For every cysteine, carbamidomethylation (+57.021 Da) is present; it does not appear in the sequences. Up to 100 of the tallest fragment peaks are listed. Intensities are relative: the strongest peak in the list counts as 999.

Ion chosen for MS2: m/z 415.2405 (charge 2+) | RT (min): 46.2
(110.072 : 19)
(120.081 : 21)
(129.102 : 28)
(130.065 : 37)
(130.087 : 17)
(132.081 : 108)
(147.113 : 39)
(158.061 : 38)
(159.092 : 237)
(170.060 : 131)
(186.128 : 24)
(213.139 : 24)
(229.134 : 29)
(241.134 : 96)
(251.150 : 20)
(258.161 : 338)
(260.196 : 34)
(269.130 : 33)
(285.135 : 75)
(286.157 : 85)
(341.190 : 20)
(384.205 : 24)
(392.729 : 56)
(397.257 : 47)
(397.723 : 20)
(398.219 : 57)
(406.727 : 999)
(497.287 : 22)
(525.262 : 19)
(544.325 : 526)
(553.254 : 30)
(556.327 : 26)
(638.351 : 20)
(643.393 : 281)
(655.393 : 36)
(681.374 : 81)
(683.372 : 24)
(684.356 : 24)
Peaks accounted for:
- y1, 147.113
- y2, 260.196
- y3, 397.257
- y4, 544.325
- y5, 643.393
- b2, 286.157
- b5, 683.372
- y1-18, 129.102
- y1-17, 130.087
- a2, 258.161
- precursor-17(2+), 406.727
- HL internal, 251.150
- FH internal, 285.135
- VFH internal, 384.205
- FHL internal, 398.219
- VFHL internal, 497.287
- H immonium, 110.072
- F immonium, 120.081
- W immonium, 159.092
Best candidate: WVFHLK
Probability correct: 0.98
Modified residues: none; Theoretical neutral mass: 828.4646 Da; Precursor mass error: +2.2 ppm; Explained intensity: 77%; Bonds covered: 5 of 5; Organism: Homo sapiens; Precursor neutral mass: 828.466 Da; Order not shown by the fragments: none

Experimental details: Sample origin: Homo sapiens. The digestion used trypsin. Fragmentation type: HCD.